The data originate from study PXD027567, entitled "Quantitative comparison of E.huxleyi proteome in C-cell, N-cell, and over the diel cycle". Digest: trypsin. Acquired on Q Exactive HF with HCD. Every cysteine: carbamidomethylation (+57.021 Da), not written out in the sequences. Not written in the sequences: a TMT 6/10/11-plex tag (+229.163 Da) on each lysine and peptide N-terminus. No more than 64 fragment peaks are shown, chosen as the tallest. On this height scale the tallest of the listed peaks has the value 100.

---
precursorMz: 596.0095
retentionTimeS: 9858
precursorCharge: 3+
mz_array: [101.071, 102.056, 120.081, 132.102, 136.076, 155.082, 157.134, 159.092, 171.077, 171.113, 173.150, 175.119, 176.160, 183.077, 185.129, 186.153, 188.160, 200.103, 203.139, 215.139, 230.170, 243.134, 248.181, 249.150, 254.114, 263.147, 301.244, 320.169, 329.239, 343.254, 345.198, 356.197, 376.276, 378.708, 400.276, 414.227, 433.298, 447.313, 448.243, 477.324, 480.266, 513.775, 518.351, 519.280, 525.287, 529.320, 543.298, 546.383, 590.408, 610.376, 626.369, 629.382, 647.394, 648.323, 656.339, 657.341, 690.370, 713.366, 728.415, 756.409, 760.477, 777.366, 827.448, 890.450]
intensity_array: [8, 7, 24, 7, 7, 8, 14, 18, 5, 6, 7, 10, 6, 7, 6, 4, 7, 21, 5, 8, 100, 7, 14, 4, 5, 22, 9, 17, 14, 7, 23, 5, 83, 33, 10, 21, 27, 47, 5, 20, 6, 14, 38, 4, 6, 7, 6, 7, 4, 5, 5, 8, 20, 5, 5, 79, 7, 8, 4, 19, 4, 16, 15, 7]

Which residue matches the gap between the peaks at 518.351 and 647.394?
The interval measures 129.043 and matches glutamate (E), residue mass 129.043.

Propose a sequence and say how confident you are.
  DPTNVAQALEAAK, probability 0.99

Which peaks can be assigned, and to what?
{"376.276": "y1", "447.313": "y2", "518.351": "y3", "647.394": "y4", "760.477": "y5", "345.198": "b1", "543.298": "b3", "657.341": "b4", "756.409": "b5", "827.448": "b6", "629.382": "y4-H2O", "525.287": "b3-H2O", "728.415": "a5", "101.071": "imm. Q", "102.056": "imm. E", "230.170": "tag ion"}

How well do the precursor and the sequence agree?
Calc. m/z 596.0085, error +1.6 ppm.

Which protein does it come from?
Alanine--tRNA ligase (EHUX00137_LOCUS12510, A0A7S3S2L6), residues 1078 to 1090 (other genes whose proteins hold it: 1).

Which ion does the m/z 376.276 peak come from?
The peak at m/z 376.276 belongs to y1, i.e. the last residue (K), charge 1+.